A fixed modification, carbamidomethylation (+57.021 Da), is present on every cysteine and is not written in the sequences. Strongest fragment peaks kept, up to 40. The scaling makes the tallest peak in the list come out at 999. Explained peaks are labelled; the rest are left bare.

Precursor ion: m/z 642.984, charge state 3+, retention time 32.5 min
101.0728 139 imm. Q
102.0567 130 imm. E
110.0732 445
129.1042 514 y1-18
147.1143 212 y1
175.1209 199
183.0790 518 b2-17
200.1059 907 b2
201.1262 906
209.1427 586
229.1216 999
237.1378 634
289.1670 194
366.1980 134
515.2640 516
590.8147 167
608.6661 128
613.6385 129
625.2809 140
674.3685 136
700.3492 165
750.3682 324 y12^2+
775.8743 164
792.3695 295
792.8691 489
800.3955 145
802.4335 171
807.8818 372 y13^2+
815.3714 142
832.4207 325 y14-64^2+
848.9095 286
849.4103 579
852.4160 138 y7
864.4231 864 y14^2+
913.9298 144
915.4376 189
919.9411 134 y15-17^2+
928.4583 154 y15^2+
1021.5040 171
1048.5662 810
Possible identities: {"AQLDFDEQKAEEM[Oxidation]TKK": 0.90}
PTMs: oxidation on M13
Elemental formula: C81H131N21O31S
Calculated mass: 1925.9041 Da
Bond coverage: 6 of 15
Source protein: Signal recognition particle protein (ffh, A0A2R8A0P3)
Location: 308-323
Organism: Carnobacterium divergens
Precursor neutral mass: 1925.930 Da
Stretches of unproven order: F5-K9, A10-K15

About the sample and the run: Cleavage enzyme: trypsin. The instrument in this experiment was Q Exactive HF-X; ions were fragmented by HCD.